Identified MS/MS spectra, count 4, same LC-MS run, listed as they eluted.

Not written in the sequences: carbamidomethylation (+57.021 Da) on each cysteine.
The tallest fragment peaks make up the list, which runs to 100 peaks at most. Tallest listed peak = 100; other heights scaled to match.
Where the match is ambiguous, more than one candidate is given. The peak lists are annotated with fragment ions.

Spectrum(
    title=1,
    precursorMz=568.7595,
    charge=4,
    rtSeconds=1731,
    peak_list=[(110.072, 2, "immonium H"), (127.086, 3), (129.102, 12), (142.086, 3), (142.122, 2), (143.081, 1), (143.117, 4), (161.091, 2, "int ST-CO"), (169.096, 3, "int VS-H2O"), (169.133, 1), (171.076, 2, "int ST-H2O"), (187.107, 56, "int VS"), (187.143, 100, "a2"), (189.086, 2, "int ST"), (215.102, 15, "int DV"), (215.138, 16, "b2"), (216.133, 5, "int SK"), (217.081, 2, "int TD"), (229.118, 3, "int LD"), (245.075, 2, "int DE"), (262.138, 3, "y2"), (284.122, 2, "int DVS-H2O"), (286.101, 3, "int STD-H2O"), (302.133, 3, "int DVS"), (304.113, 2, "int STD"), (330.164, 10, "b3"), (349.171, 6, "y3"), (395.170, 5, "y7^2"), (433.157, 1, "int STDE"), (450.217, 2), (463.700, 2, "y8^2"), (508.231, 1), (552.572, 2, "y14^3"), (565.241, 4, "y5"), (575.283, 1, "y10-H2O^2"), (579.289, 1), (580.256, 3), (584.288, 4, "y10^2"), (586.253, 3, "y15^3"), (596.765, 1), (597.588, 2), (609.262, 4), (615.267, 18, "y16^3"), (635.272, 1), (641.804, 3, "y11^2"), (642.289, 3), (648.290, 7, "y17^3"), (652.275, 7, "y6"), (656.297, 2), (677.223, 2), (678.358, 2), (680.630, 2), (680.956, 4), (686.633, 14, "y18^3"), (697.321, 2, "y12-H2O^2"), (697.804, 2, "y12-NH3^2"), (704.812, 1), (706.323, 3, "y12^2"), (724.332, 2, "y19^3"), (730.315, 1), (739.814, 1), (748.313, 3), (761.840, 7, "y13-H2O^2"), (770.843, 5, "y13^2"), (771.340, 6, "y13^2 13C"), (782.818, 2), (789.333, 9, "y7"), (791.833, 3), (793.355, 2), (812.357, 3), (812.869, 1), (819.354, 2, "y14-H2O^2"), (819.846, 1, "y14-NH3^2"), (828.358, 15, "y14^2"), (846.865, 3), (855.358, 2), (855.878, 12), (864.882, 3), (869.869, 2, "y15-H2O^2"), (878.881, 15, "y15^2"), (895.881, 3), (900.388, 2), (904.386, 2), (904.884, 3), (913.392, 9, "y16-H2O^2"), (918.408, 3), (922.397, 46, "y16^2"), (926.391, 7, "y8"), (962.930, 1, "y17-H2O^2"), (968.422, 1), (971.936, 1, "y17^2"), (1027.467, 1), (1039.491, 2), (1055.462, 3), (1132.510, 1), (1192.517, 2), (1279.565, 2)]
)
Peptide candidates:
* TLDVSTDEEDKIHHSSESKD (confidence 99%)
Modified residues: none | Chemical formula: C92H146N26O41 | Monoisotopic mass: 2271.0139 Da | Error: -2.2 ppm | Intensity explained: 79% | From protein: Intron Large complex component GCFC2 (GCFC2, P16383)

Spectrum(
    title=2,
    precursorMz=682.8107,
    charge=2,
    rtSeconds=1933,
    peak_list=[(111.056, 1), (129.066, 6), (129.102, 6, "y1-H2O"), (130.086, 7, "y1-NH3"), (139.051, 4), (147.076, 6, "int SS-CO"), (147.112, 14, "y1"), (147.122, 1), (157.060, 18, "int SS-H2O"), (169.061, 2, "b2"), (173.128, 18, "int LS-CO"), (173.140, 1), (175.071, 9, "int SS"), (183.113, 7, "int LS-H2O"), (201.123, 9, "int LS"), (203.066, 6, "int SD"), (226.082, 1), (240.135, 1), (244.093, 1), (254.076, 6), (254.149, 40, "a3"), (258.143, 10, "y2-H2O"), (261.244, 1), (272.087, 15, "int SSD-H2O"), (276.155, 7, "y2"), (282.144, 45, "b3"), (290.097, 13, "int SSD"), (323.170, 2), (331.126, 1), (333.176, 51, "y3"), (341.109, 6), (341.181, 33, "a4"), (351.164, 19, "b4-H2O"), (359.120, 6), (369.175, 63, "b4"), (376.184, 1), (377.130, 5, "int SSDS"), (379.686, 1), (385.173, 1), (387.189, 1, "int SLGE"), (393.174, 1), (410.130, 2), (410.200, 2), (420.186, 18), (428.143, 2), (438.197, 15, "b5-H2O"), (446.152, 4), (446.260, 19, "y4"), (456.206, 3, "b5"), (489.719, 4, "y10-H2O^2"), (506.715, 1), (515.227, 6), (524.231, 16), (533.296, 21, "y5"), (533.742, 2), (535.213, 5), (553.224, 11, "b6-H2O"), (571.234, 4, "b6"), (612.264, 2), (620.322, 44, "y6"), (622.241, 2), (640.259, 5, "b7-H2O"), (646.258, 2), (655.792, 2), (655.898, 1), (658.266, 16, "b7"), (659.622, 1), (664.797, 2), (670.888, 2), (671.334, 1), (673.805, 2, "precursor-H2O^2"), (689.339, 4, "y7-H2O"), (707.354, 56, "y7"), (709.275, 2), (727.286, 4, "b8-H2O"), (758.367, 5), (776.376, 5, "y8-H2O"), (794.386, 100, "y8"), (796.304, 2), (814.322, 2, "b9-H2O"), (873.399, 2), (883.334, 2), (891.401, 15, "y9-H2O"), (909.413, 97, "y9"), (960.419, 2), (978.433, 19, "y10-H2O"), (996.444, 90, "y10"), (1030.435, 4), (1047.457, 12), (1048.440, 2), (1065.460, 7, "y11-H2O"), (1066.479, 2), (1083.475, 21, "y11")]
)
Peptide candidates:
* [-17.0265]-QGLSSDSSSSLGEK (confidence 99%)
Modified residues: cyclisation to pyroglutamate on the N-terminus | Chemical formula: C54H89N15O26 | Monoisotopic mass: 1363.6103 Da | Error: -2.5 ppm | Intensity explained: 86% | From protein: Intron Large complex component GCFC2 (GCFC2, P16383)

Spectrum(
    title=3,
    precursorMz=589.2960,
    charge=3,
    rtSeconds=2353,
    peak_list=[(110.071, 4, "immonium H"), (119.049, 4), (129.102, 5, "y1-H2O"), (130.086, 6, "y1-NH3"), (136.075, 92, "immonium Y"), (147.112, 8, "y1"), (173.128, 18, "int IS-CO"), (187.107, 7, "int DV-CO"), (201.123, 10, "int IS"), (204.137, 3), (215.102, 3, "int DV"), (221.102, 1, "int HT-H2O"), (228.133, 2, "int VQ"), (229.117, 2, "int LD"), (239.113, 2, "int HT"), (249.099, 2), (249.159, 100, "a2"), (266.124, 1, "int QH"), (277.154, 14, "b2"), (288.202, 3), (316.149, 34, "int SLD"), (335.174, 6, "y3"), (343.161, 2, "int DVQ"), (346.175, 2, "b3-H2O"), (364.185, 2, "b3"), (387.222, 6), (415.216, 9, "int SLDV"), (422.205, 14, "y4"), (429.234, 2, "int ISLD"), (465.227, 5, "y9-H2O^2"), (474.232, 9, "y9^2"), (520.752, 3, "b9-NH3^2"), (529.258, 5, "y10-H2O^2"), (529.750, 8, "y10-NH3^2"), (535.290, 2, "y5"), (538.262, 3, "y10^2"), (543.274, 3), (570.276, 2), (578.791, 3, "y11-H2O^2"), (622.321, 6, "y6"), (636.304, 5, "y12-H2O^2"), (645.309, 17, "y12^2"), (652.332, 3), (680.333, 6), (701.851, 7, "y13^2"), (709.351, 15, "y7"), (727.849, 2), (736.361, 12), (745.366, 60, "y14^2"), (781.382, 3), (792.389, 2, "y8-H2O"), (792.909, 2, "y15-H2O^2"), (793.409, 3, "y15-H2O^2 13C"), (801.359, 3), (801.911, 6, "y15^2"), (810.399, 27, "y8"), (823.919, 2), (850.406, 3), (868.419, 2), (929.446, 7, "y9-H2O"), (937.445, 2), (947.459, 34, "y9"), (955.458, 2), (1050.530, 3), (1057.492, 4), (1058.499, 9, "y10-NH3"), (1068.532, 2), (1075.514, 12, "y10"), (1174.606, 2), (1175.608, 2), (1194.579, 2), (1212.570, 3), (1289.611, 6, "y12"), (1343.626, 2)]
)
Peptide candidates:
* YISLDVQHTSSISGMK (confidence 99%)
Modified residues: none | Chemical formula: C76H124N20O26S | Monoisotopic mass: 1764.8716 Da | Error: -3.1 ppm | Intensity explained: 88% | From protein: Intron Large complex component GCFC2 (GCFC2, P16383)

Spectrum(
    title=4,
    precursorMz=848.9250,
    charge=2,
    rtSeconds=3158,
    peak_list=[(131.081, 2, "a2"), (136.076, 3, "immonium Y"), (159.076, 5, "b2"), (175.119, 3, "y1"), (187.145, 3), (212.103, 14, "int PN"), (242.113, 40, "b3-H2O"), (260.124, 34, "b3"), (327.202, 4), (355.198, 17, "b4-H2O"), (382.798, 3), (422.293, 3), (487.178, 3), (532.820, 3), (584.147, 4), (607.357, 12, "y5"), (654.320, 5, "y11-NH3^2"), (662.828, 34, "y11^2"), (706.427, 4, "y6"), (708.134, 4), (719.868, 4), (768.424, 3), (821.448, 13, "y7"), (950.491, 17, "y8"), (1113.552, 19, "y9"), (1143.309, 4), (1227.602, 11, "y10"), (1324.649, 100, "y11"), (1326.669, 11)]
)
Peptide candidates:
* SATLPNYEDVATFLR (confidence 99%)
Modified residues: none | Chemical formula: C76H117N19O25 | Monoisotopic mass: 1695.8468 Da | Error: -6.7 ppm | Intensity explained: 87% | From protein: U5 small nuclear ribonucleoprotein 200 kDa helicase (SNRNP200, O75643)

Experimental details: The sample was prepared from Homo sapiens. The method of fragmentation was HCD.